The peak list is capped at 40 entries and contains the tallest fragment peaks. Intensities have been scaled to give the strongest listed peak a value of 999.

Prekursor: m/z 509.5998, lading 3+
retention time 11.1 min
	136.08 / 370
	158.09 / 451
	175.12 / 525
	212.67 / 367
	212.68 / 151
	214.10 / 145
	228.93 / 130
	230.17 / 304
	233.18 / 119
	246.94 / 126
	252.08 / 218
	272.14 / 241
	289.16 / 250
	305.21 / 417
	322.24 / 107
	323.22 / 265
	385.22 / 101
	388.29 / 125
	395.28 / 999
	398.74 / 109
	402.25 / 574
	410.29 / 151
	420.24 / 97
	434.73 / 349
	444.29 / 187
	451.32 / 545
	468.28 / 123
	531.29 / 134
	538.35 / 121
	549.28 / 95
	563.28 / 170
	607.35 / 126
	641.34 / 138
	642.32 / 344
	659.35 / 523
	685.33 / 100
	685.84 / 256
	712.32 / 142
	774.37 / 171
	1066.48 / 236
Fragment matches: y1 +R (175.12), y3 +GG (289.16), y4 +L (402.25), y5 +E (531.29), y6 +Q (659.35), y7 +D (774.37), y9 +YE (1066.48), b4(2+) (434.73), b6(2+) +QE (563.28), y1-17 (158.09), y3-17 (272.14), y4-17 (385.22), y6-18 (641.34), y6-17 (642.32), b2-17 (607.35), Y immonium (136.08), tag ion (305.21)
Interpretation: (tmtpro)-RYEDQELGGR, 99%
Modifications: a TMTpro tag on the N-terminus; Calculated mass: 1525.7810 Da; Cleavages seen: 7 of 9; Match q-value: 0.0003; Taxon: Rattus norvegicus; Measured neutral mass: 1525.778 Da; Order not fixed by the main ion series: Y2-E3

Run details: The sample is from Rattus norvegicus. Sample details: material: whole brain. The sample was digested using trypsin. Spectra from Orbitrap Fusion, fragmentation method HCD.